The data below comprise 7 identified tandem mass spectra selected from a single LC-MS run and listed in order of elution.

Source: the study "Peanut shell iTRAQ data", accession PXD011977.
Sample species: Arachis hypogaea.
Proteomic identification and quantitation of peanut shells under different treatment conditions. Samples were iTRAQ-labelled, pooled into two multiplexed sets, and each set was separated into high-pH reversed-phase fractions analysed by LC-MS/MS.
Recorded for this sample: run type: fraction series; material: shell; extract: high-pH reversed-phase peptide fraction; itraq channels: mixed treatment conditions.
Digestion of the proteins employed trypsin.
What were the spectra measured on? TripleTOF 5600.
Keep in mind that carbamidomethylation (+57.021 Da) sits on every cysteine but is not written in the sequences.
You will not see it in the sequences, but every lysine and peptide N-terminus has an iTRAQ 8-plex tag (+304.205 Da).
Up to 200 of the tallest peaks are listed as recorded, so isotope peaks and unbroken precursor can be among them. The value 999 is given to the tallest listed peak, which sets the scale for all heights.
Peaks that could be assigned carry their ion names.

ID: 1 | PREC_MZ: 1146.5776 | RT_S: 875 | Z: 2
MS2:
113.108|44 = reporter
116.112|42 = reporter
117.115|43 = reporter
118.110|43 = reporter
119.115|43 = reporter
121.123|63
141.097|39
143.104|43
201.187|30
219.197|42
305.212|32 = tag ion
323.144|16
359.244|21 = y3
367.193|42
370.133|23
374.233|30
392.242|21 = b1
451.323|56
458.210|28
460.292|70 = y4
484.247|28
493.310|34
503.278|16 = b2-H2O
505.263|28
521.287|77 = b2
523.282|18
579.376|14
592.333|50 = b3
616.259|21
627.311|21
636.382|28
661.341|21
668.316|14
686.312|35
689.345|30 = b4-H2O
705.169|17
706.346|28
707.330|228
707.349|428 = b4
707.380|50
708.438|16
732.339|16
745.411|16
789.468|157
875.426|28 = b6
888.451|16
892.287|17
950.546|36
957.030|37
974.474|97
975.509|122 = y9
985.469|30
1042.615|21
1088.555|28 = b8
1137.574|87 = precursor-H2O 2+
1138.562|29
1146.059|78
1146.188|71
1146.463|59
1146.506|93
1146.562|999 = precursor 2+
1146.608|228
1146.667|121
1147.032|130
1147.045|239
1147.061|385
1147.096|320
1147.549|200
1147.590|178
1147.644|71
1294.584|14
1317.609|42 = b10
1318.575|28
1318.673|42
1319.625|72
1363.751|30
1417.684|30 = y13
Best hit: SEADPAVNNDADLSETAIR (0.99)
Neutral mass: 2291.141 Da; Residues whose order the peaks leave open: P5-A6, V7-N8, N9-D10, A11-E15, A17-R19

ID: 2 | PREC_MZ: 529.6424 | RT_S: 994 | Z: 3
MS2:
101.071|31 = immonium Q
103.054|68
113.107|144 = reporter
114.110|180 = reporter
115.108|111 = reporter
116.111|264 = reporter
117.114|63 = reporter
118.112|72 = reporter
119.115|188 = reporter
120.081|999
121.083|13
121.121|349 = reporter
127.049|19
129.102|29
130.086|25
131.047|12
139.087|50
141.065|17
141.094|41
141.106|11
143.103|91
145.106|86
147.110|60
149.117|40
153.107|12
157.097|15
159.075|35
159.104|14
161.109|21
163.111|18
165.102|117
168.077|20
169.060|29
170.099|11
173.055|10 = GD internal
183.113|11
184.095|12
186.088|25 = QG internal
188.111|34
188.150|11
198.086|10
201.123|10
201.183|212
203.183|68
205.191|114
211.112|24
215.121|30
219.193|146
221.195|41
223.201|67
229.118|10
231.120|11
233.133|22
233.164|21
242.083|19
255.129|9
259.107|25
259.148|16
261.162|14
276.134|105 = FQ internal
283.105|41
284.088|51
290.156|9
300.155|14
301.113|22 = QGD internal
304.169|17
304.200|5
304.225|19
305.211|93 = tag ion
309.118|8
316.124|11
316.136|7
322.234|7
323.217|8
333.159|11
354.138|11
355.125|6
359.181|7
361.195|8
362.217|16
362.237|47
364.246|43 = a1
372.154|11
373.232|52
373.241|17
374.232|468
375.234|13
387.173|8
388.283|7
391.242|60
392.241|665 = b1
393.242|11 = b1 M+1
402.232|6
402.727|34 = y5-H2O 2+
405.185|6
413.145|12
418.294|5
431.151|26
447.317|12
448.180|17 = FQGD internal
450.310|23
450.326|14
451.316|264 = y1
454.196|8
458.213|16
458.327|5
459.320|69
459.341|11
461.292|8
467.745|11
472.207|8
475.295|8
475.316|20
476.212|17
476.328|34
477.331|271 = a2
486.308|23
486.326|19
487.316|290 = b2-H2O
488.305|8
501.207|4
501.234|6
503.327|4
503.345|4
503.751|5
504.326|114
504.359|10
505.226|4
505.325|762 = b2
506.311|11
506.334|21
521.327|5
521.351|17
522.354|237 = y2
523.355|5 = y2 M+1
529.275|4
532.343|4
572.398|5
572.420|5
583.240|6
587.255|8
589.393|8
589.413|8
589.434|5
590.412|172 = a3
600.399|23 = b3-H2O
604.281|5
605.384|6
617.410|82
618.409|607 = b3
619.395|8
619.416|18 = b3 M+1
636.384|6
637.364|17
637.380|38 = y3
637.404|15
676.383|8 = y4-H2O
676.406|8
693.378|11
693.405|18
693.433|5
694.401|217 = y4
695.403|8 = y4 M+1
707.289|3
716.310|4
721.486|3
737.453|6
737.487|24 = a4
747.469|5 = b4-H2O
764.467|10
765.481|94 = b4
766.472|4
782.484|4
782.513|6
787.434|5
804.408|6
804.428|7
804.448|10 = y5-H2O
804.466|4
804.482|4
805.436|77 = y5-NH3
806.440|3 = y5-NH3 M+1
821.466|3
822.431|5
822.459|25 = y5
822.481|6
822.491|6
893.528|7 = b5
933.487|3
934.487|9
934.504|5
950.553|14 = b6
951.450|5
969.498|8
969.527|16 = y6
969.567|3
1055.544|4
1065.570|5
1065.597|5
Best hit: SLIFQGDAK (0.99)
From protein: Agglutinin (Ahy_B09g099017, A0A444XSM6); Taxon: Arachis hypogaea; Neutral mass: 1585.905 Da; Residues whose order the peaks leave open: none

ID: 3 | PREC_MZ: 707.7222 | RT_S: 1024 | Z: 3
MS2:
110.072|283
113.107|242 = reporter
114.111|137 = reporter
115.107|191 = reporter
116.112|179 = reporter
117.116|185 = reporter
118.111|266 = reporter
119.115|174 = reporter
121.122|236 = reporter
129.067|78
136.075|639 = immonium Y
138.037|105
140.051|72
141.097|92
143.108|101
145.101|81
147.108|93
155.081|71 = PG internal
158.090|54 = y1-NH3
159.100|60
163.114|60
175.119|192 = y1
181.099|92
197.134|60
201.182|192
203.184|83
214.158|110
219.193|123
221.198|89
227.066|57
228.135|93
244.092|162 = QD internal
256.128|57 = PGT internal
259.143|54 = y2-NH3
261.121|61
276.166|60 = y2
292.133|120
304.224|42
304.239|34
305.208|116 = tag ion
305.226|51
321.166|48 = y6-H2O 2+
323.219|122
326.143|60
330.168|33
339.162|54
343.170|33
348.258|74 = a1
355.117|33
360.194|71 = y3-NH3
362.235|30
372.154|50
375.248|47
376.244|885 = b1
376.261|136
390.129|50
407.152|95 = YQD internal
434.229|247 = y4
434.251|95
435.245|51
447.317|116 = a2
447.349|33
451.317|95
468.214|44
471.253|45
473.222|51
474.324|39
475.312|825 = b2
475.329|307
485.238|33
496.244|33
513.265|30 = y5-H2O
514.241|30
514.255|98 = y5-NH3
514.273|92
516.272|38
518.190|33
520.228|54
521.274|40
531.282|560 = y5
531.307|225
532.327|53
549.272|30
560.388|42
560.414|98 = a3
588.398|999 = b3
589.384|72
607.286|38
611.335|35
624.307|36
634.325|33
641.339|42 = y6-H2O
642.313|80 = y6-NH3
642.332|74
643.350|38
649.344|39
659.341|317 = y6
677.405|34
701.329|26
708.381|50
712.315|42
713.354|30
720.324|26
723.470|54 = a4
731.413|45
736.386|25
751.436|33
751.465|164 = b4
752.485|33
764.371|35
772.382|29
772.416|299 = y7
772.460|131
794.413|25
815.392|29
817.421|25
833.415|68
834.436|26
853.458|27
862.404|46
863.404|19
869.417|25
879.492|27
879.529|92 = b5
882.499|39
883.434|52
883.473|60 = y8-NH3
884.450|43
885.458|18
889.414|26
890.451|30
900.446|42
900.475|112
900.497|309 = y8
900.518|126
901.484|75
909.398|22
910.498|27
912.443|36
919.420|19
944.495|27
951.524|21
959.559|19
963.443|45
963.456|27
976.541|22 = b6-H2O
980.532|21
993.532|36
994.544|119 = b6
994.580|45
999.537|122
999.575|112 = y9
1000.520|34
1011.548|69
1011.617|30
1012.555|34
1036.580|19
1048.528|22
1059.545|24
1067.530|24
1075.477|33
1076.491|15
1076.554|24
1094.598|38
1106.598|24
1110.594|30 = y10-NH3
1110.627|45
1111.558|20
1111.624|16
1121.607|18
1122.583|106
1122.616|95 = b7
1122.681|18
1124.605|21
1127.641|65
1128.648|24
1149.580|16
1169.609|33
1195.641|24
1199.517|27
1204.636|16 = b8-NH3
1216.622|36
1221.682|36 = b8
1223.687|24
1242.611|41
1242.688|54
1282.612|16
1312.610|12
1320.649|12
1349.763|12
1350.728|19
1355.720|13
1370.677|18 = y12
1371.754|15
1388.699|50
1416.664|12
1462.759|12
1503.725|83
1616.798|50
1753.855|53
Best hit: AVIYQDQVQIQPGTTR (0.99)
Neutral mass: 2120.145 Da; Residues whose order the peaks leave open: G13-T14

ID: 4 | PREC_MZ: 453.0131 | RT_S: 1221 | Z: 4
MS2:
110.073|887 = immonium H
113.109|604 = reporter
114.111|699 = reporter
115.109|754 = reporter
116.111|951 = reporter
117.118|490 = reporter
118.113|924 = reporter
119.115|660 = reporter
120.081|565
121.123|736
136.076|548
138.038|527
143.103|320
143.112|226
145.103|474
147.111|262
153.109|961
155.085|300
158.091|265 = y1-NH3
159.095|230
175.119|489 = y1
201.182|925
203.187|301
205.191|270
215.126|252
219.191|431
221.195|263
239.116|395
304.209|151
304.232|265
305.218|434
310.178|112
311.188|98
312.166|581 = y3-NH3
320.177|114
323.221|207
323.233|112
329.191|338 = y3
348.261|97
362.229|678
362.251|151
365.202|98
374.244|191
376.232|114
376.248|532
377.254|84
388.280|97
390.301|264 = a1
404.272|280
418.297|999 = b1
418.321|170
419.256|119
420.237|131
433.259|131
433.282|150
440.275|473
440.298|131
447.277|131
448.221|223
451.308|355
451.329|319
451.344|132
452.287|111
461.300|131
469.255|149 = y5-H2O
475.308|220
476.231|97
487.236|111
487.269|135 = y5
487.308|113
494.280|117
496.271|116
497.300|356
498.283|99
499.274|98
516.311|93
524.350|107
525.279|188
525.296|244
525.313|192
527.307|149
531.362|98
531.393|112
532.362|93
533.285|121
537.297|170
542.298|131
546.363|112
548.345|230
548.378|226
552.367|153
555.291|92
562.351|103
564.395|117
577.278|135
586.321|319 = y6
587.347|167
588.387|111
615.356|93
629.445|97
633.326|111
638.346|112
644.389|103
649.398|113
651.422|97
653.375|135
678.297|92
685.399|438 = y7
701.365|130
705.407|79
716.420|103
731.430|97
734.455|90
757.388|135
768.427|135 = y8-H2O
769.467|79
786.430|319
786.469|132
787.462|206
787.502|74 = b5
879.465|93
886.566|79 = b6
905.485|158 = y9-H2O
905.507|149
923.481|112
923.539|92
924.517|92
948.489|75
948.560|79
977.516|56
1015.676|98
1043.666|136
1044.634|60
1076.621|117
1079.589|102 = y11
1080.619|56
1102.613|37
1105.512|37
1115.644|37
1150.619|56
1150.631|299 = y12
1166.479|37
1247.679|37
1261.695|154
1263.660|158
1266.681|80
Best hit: ILQAGVHTVVGTPGR (0.99)
Neutral mass: 1808.023 Da; Residues whose order the peaks leave open: L2-Q3, H7-T8, G11-T12, P13-G14

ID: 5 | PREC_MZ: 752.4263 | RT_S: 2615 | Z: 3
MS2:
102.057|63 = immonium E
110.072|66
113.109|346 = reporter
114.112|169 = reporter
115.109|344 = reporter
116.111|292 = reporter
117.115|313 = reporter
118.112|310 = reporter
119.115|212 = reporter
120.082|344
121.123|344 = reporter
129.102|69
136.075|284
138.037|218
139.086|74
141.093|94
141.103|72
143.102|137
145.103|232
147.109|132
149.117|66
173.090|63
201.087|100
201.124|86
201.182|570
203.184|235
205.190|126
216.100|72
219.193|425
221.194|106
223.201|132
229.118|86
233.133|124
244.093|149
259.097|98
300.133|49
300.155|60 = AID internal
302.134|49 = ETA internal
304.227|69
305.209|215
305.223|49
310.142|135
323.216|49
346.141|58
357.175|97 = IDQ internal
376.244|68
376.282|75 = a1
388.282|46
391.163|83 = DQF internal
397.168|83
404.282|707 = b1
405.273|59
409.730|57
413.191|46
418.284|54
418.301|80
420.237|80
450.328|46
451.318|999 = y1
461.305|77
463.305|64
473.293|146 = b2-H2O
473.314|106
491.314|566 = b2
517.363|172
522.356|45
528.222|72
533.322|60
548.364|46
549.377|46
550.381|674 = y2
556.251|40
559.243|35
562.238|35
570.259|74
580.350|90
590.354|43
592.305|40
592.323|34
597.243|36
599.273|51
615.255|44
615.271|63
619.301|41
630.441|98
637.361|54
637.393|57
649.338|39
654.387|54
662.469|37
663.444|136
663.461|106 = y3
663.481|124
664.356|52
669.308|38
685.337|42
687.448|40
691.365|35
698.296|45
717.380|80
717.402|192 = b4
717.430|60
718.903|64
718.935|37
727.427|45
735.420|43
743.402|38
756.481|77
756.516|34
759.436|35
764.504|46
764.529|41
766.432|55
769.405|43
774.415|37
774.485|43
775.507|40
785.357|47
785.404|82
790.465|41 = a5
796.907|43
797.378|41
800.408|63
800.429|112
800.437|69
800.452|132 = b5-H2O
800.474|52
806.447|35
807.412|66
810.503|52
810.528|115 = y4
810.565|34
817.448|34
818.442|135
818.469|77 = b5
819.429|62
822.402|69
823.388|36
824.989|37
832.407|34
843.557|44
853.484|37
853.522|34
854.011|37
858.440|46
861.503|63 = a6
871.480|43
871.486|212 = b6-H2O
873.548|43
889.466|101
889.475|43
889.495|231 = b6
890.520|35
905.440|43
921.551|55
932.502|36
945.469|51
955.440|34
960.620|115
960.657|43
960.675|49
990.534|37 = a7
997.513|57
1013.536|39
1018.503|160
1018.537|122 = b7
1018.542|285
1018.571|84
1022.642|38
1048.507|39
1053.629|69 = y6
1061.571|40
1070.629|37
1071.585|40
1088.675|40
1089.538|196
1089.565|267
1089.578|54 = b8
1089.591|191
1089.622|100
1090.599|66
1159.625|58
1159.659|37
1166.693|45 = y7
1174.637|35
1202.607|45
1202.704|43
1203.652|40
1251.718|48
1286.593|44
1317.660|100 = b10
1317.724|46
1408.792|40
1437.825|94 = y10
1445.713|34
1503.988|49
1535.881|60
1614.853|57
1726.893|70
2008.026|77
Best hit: VSPETAEAIDQFLVK (0.99)
From protein: Zinc finger ZPR1-type domain-containing protein (Ahy_A04g020243, A0A445DHB3); Taxon: Arachis hypogaea; Neutral mass: 2254.257 Da; Residues whose order the peaks leave open: P3-E4

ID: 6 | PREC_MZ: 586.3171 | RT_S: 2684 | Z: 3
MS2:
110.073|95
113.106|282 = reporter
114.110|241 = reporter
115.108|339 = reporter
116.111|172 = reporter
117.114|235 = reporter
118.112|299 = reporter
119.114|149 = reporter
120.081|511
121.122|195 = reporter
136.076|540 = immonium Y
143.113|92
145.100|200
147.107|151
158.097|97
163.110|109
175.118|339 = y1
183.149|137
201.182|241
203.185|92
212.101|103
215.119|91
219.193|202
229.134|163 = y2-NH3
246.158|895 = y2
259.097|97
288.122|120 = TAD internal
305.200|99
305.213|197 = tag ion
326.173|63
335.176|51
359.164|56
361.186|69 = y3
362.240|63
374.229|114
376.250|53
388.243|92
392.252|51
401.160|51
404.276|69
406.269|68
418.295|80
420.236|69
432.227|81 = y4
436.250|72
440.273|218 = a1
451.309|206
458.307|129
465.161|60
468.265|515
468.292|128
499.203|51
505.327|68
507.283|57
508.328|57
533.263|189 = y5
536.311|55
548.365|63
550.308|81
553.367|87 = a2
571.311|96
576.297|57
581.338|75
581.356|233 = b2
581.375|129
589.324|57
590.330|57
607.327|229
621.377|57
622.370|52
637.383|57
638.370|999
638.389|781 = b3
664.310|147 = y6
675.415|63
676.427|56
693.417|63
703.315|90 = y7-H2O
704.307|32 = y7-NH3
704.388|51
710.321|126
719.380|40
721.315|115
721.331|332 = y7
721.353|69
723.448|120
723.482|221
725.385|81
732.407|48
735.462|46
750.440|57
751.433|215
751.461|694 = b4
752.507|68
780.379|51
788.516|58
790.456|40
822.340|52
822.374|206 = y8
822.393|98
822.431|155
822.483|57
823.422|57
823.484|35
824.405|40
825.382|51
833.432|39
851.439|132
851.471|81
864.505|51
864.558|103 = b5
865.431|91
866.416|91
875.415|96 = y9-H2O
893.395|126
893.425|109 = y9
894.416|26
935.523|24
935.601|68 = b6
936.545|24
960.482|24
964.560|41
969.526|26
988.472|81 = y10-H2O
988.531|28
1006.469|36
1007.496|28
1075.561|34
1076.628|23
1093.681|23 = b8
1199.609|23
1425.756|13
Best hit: YLGLLATGMTADAR (0.99)
From protein: Proteasome subunit alpha type (Ahy_A01g004655, A0A445ANY1); Taxon: Arachis hypogaea; Neutral mass: 1755.929 Da; Residues whose order the peaks leave open: Y1-L2

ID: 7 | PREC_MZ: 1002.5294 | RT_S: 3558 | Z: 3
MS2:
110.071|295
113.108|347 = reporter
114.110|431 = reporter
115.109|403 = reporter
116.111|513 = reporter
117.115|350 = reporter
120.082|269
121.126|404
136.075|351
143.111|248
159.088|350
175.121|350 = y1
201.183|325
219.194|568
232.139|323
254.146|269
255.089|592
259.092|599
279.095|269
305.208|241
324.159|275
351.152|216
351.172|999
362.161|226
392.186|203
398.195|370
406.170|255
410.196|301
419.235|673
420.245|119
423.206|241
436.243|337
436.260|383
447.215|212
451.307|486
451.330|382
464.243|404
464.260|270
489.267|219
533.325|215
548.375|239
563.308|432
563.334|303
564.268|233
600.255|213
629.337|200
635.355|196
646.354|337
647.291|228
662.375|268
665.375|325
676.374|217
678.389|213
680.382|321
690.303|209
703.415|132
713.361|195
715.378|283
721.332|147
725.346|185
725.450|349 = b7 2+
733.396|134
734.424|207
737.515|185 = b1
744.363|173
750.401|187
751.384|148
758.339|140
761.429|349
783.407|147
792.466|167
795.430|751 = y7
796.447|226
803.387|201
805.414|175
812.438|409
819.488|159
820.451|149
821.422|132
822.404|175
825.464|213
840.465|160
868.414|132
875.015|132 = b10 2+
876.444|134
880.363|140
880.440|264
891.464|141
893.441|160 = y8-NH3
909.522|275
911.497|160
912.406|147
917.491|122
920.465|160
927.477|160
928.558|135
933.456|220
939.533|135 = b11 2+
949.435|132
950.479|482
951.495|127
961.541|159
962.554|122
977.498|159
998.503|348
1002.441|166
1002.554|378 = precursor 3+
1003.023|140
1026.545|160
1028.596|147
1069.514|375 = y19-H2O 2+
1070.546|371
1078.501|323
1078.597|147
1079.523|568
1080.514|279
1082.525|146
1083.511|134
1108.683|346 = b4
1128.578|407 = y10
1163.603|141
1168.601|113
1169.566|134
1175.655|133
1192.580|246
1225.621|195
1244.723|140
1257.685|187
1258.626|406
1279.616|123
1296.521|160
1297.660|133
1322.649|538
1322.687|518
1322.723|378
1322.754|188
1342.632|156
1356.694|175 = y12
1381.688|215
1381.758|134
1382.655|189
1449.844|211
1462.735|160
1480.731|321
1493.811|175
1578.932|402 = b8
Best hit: KIEELLDEAVEFADESPLPPR (0.90)
From protein: Pyruvate dehydrogenase E1 component subunit alpha (Ahy_B02g057704, A0A445ACP5); Taxon: Arachis hypogaea; Neutral mass: 3004.566 Da; Residues whose order the peaks leave open: I2-E4, L5-D7, F12-D14, E15-P20